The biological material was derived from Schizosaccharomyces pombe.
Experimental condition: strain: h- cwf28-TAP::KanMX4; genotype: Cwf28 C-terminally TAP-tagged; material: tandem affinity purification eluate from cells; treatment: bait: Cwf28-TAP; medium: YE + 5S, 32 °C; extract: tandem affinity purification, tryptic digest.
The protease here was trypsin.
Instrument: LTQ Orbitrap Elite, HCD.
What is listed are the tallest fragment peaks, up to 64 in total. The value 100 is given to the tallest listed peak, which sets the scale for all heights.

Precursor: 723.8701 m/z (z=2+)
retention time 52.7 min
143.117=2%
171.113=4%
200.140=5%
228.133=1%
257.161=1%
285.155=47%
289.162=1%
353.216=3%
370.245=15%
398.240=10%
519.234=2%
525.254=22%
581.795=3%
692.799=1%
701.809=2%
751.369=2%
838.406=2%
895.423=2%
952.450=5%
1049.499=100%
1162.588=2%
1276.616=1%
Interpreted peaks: y2 +NR at 289.16 | y6 at 751.37 | y7 +S at 838.41 | y8 +G at 895.42 | y9 +G at 952.45 | y10 +P at 1049.50 | y10^2+ at 525.25 | y11 +I at 1162.59 | y11^2+ at 581.80 | y12 +N at 1276.62 | b2 +GL at 171.11 | b3 +N at 285.16 | b4 +I at 398.24 | a2 at 143.12 | a3 at 257.16 | a4 at 370.25 | int. LN-28 at 200.14 | int. LN at 228.13
Possible peptides:
- GLNIPGGSGYLENR, 0.99
Modifications: none
Monoisotopic mass: 1445.7263 Da
Bonds covered: 8 of 13
Neutral mass: 1445.726 Da